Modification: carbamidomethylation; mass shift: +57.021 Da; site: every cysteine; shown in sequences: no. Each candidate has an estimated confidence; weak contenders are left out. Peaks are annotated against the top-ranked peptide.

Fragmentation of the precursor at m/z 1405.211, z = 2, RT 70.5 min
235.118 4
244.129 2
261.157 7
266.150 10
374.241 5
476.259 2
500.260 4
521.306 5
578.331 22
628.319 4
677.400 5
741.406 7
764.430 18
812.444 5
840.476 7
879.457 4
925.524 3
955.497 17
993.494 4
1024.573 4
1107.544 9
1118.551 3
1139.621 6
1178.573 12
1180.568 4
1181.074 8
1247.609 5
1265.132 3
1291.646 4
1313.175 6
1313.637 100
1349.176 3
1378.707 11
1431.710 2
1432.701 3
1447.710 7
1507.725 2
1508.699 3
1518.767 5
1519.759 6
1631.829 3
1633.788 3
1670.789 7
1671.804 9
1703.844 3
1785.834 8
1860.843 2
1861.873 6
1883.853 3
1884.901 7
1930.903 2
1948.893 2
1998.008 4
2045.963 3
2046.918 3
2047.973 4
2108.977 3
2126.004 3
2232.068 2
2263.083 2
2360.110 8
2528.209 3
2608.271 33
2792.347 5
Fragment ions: 261.16: y2, 374.24: y3, 521.31: y4, 578.33: y5, 677.40: y6, 764.43: y7, 879.46: y8, 993.49: y9, 1107.54: y10, 1178.57: y11, 1291.65: y12, 1378.71: y13, 1507.73: y14, 1670.79: y15, 1785.83: y16, 1884.90: y17, 1998.01: y18, 2126.00: y19, 2263.08: y20, 2360.11: y21, 1180.57: y21(2+), 2528.21: y23, 1313.18: y24(2+), 812.44: b8, 925.52: b9, 1139.62: b11, 1431.71: b13, 1518.77: b14, 1631.83: b15, 2045.96: b19, 2232.07: b21, 244.13: y2-NH3, 2108.98: y19-NH3, 2608.27: y24-NH3, 235.12: internal PH, 266.15: internal APP, 476.26: internal PHQI, 500.26: internal PPAPH, 628.32: internal PPAPHQ, 1181.07: y21(2+) iso1, 1432.70: b13 iso1, 1519.76: b14 iso1, 1671.80: y15 iso1
Peptide: IAPPAPHQIVDYESLANNDSVGFLNK, probability 0.99
PTMs: none; Chemical formula: C126H193N33O40; Calculated mass: 2808.4083 Da; Share of listed intensity explained: 59%; Protein: UTP--glucose-1-phosphate uridylyltransferase (SMACR_04810, A0A8S8ZWD4); Location: 98-123; Precursor neutral mass: 2808.407 Da; Order not fixed by the main ion series: I1-A2, P4-A5, N25-K26

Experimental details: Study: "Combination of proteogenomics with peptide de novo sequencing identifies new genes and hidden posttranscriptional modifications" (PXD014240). Species of origin: Sordaria macrospora. Recorded for this sample: strain: R19027 (wild type); genotype: wild type; genome: PRJNA391581; material: mycelium; time: 7 days; medium: BMM liquid medium; method: trypsin digestion, pH 8. The protease here was trypsin.